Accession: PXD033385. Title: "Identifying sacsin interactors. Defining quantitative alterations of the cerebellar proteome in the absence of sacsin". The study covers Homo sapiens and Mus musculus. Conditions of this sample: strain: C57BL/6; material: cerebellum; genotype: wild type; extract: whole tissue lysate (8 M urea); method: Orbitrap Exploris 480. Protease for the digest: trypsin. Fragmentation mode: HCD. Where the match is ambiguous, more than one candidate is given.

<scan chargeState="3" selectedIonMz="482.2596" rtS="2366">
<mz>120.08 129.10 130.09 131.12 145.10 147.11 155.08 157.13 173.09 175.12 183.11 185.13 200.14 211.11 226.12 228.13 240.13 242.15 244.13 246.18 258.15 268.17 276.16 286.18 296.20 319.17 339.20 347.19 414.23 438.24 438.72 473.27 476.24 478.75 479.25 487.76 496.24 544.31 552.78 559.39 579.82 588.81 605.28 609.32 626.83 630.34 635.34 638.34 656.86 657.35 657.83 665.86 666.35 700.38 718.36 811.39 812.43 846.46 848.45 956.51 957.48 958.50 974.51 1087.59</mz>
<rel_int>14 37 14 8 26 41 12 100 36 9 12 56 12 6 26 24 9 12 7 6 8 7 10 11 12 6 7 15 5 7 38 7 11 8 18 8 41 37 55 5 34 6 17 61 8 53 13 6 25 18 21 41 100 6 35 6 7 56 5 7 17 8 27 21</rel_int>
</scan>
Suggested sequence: INIIDNTWRGSR (99%)
Backbone bonds with an ion: 7 of 11; Protein match: Metaxin (Mtx3, D3YTP3); Residues: 39-50; Species: Mus musculus; Measured neutral mass: 1443.757 Da; Order not shown by the fragments: N6-R9, G10-S11
Interpreted peaks:
175.12 → y1
200.14 → a2
211.11 → b2-NH3
228.13 → b2
319.17 → y3
438.72 → y7(2+)
496.24 → y8(2+)
552.78 → y9(2+)
609.32 → y10(2+)
626.83 → b11-H2O(2+)
657.83 → y11-NH3(2+)
666.35 → y11(2+)
Further peaks fit a co-eluting peptide: LATALQKLEEAEK (3+, m/z 481.94): y1 147.11, b2 185.13, y2 276.16, b3 286.18, y3 347.19, y4 476.24, y5 605.28, y6 718.36, y7 846.46, y8 974.51